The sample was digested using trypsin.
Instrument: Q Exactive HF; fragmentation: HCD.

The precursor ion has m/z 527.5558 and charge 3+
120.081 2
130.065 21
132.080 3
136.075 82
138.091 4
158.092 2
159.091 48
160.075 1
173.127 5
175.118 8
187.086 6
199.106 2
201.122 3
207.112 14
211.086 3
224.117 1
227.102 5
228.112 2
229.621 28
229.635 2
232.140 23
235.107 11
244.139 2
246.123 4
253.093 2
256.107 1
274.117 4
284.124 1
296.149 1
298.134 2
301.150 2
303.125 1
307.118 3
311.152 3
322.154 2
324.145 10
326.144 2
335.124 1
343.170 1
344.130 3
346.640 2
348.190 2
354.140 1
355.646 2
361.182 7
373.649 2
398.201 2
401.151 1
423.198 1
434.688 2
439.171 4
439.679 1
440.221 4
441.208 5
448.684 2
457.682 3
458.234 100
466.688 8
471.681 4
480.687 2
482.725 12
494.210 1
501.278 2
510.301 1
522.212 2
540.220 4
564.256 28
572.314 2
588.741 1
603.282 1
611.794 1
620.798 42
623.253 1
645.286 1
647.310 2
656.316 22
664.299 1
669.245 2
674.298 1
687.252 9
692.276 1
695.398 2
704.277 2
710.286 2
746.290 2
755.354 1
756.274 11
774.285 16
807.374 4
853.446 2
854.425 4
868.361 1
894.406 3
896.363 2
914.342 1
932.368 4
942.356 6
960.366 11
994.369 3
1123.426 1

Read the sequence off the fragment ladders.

Precursor (3+) at m/z 527.5558: neutral mass 1579.646 Da.

The y-ion series, read from the C-terminus, with a start of 19.018 (water plus a proton):
y1 175.118: +156.100 = R
y2 232.140: +57.022 = G
y3 361.182: +129.042 = E
y4 458.234: +97.052 = P
y6 807.374: +349.140 = a mass that would fit W + Y
y7 894.406: +87.032 = S
The last y ion falls 686.25 short of MH+, which corresponds to a gap, not read here

Here is the b series, read from the N-terminus and starting from a proton (1.007):
b2 324.145: +323.138 = a mass that would fit H + W
b3 439.171: +115.026 = D
b4 540.220: +101.049 = T
b5 687.252: +147.032 = M(+15.99)
b6 774.285: +87.033 = S
b7 960.366: +186.081 = W
b8 1123.426: +163.060 = Y

What the steps support is [323.138]DTM[Oxidation]SWYPEGR; they leave the rest open.

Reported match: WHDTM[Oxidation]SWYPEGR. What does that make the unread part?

- WH: calculated 323.138, observed 323.138
The peptide's calculated mass is 1579.651 Da.

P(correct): 99%
Peak assignments: 136.075 (immonium Y), 158.092 (y(1)-NH3), 159.091 (immonium W), 175.118 (y(1)), 199.106 (int. PE-CO), 211.086 (b(3)-H2O^2+), 227.102 (int. PE), 229.621 (y(4)^2+), 232.140 (y(2)), 246.123 (int. SW-CO), 253.093 (int. HD), 256.107 (int. SW-H2O), 274.117 (int. SW), 284.124 (int. PEG), 296.149 (a(2)), 311.152 (y(5)^2+), 324.145 (b(2)), 335.124 (b(5)-H2O^2+), 343.170 (y(3)-H2O), 344.130 (b(5)^2+), 354.140 (int. HDT), 361.182 (y(3)), 439.171 (b(3)), 440.221 (y(4)-H2O), 441.208 (y(4)-NH3), 458.234 (y(4)), 471.681 (b(7)-H2O^2+), 480.687 (b(7)^2+), 522.212 (b(4)-H2O), 540.220 (b(4)), 603.282 (y(5)-H2O), 623.253 (b(5)-CH4SO), 669.245 (b(5)-H2O), 687.252 (b(5)), 710.286 (b(6)-CH4SO), 746.290 (a(6)), 756.274 (b(6)-H2O), 774.285 (b(6)), 807.374 (y(6)), 894.406 (y(7)), 896.363 (b(7)-CH4SO), 932.368 (a(7)), 942.356 (b(7)-H2O), 960.366 (b(7)), 1123.426 (b(8))